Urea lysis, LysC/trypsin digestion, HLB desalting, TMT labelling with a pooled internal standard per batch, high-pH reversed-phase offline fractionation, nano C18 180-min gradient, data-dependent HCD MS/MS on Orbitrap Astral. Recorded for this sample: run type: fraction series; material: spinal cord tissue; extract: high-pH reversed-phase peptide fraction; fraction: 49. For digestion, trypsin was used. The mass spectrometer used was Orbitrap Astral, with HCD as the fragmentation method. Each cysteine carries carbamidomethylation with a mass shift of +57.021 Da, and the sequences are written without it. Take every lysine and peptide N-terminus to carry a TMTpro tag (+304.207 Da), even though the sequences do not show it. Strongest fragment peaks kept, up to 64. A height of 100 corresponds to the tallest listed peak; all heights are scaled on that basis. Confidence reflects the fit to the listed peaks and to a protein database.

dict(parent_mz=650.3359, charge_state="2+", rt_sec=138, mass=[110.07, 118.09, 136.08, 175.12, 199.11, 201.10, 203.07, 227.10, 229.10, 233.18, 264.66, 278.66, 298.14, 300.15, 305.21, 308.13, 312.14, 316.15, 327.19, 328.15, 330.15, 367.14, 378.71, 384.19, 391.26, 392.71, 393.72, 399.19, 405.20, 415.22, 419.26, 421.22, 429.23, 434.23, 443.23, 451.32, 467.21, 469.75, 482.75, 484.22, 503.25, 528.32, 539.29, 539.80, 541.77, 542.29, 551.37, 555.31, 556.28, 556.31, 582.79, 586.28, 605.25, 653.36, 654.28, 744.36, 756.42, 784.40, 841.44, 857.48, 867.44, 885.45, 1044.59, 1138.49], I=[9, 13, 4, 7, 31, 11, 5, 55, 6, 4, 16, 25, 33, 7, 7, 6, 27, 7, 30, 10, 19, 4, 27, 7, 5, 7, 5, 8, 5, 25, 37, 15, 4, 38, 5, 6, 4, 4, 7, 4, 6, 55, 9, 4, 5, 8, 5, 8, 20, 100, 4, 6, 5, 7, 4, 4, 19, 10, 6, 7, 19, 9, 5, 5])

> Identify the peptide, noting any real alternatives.
* NHPMTPEAV (confidence 0.99)

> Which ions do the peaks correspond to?
b2: 556.31
a2: 528.32
internal PE: 227.10
b5-H2O++: 434.23
b1: 419.26
internal PEA: 298.14
internal TP: 199.11
internal PMT-H2O: 312.14
y4: 415.22
b7++: 556.28
b5-H2O: 867.44
internal PMT: 330.15
a4: 756.42
y1: 118.09
internal PM-CO: 201.10
b4: 784.40
imm(H): 110.07
b5: 885.45
b2-NH3: 539.29
whole tag: 305.21
b4-NH3++: 384.19
y3-H2O: 300.15
b4++: 392.71
b6-H2O++: 482.75
b3: 653.36
internal PM: 229.10
b5++: 443.23
a1: 391.26
internal HPMT: 467.21
b8-H2O++: 582.79
y7: 744.36

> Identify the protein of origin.
Peroxisomal multifunctional enzyme type 2 (HSD17B4, P51659), residues 261 to 269.